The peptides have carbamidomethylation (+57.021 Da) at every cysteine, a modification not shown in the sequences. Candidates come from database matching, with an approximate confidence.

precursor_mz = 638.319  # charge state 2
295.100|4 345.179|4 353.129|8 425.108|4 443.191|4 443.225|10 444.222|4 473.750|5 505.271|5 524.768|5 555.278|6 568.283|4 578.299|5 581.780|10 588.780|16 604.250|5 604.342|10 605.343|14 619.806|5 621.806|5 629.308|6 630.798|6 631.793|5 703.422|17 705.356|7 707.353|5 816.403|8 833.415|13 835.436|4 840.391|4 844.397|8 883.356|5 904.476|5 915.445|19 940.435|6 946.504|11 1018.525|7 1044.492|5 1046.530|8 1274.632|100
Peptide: NSQLQQSIDSR, highly likely
Modified residues: none
Elemental formula: C50H86N18O21
Calculated mass: 1274.6215 Da
Matched intensity: 14%
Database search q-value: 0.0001
Source protein: 2'-5' RNA ligase superfamily protein (SAMN05444388_102236, A0A1M5IT17)
Residues: 151-161
Residues the ladder does not order: N1-Q3, Q6-R11
Annotation:
- y7, 833.415
- y8, 946.504
- b4, 443.225
- y6, 705.356
- precursor-18^2+, 629.308
- y8^2+, 473.750

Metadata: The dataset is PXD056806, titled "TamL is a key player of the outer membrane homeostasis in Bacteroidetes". Sample origin: Flavobacterium johnsoniae. Sample conditions: medium: CYE medium. Digestion protease: trypsin. Instrument of acquisition: timsTOF Pro.